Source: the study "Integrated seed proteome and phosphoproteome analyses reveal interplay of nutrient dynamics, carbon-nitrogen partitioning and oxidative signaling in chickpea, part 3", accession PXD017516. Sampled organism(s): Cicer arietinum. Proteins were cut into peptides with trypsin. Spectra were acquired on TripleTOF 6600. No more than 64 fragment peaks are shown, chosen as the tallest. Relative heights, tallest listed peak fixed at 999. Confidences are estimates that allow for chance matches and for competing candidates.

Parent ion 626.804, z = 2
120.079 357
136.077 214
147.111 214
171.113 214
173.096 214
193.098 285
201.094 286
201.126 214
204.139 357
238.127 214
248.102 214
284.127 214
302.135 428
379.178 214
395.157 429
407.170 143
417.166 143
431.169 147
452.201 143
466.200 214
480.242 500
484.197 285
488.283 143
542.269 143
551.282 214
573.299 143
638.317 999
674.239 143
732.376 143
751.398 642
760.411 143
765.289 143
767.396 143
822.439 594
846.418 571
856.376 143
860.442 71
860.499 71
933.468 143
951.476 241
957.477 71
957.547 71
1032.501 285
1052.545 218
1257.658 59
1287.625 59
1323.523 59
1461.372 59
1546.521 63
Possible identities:
1. EATEALSAFEGK - 99%
Elemental formula: C54H85N13O21 | Explained intensity: 46% | Order not shown by the fragments: E1-A2, F9-G11
Fragment matches: 638.317 y6+, 751.398 y7+, 822.439 y8+, 480.242 y4+, 302.135 b3+, 120.079 imm(F), 484.197 b5-H2O+, 951.476 y9+, 1052.545 y10+, 147.111 y1+, 284.127 b3-H2O+, 551.282 y5+, 431.169 b4+, 933.468 y9-H2O+